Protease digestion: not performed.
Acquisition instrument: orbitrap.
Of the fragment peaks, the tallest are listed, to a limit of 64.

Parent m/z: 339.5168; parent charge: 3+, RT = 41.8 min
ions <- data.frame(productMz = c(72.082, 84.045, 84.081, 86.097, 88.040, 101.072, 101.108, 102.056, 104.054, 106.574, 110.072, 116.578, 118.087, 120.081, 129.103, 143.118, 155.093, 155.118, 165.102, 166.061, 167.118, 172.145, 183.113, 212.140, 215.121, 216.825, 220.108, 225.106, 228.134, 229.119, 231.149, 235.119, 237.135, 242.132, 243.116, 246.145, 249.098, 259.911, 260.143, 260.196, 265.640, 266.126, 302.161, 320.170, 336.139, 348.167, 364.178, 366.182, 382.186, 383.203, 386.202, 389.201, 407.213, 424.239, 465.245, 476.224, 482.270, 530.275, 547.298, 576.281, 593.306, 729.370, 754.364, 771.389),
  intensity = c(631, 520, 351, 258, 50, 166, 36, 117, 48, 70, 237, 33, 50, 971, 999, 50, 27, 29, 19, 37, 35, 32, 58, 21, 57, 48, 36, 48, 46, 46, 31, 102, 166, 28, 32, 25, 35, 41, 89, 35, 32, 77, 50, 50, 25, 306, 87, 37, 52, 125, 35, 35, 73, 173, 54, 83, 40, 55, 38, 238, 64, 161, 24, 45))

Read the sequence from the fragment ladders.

The precursor, m/z 339.5168 with charge state 3+, has neutral mass 1015.529 Da.

The y-ion series, read from the C-terminus, with a start of 19.018 (water plus a proton):
y1 118.087: +99.069 = V
y2 246.145: +128.058 = Q
y3 383.203: +137.058 = H
y4 482.270: +99.067 = V
Delta mass, final y ion to intact peptide (MH+): 534.27 = a gap, not read here

b fragments, read from the N-terminus, starting with one proton (1.007):
b2 260.143: +259.136 = perhaps K + M (order unknown)
b3 407.213: +147.070 = F
b(n) 771.389: +364.176 = a gap, not read here
What is left from the last b ion to MH+ less water: 227.14 = perhaps A + R, or L/I + N, or Q + V (order unknown)

b 407.213 plus y 482.270 differs from the neutral mass plus two protons by 128.06 = Q

Combined: <259.136>FQVHQV. These steps give only the mass of each gap.

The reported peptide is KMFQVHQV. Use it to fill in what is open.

The gap of 259.136 is KM, calculated 259.135.
Whole peptide: calculated 1015.527 Da, measured 1015.529.

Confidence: high
Assigned peaks:
72.082  imm(V)
84.045  imm(Q-NH3)
84.081  imm(K-NH3)
101.072  imm(Q)
101.108  a1
104.054  imm(M)
110.072  imm(H)
118.087  y1
120.081  imm(F)
228.134  y2-H2O
229.119  y2-NH3
242.132  b2-H2O
243.116  b2-NH3
246.145  y2
260.143  b2
366.182  y3-NH3
383.203  y3
386.202  b6++
389.201  b3-H2O
407.213  b3
465.245  y4-NH3
482.270  y4
593.306  y5-NH3
754.364  b6-NH3
771.389  b6